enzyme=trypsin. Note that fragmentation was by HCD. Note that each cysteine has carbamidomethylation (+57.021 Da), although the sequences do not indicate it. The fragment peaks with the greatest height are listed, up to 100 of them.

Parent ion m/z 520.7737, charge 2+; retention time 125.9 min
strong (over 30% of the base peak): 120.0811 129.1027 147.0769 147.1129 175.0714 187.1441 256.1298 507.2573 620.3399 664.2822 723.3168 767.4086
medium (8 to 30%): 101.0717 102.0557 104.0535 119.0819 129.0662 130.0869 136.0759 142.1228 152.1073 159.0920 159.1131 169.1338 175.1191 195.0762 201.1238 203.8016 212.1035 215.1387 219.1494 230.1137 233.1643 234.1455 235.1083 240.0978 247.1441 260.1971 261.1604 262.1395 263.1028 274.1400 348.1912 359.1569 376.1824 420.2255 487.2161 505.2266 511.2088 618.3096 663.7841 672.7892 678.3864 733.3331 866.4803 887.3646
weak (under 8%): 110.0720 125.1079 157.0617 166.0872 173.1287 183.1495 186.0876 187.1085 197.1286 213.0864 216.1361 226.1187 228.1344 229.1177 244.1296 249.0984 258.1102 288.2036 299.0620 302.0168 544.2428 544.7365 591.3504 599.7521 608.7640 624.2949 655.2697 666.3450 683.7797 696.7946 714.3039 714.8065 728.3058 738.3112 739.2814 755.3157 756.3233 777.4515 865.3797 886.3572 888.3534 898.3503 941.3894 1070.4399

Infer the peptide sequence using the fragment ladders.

Precursor at m/z 520.7737 and 2+, hence neutral mass 1039.533 Da.

y series | from C-terminus | start H2O + H+ (19.018):
y1 147.1129: +128.0951 = K
y2 234.1455: +87.0326 = S
y3 420.2255: +186.0800 = W
y4 507.2573: +87.0318 = S
y5 620.3399: +113.0826 = L/I
y6 767.4086: +147.0687 = F
y7 866.4803: +99.0717 = V
The gap from the last y ion to the whole peptide (MH+) is 174.06, which corresponds to possibly S + S

Start at 1.007 (a proton) and follow the b series from the N-terminus:
b2 175.0714: +174.0641 = possibly S + S
b3 274.1400: +99.0686 = V

From these steps alone: <174.0641>VFLSWSK. L is written for L/I.

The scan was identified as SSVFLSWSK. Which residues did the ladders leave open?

174.0641 Da is SS, whose residues add up to 174.064.
Peptide mass: 1039.534 Da (calculated).

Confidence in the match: almost certain
Identified fragments: 120.0811 imm(F) | 129.1027 y1-H2O | 130.0869 y1-NH3 | 147.0769 a2 | 147.1129 y1 | 157.0617 b2-H2O | 159.0920 imm(W) | 175.0714 b2 | 216.1361 y2-H2O | 234.1455 y2 | 256.1298 b3-H2O | 274.1400 b3 | 348.1912 internal-FLS | 420.2255 y3 | 507.2573 y4 | 620.3399 y5 | 767.4086 y6 | 866.4803 y7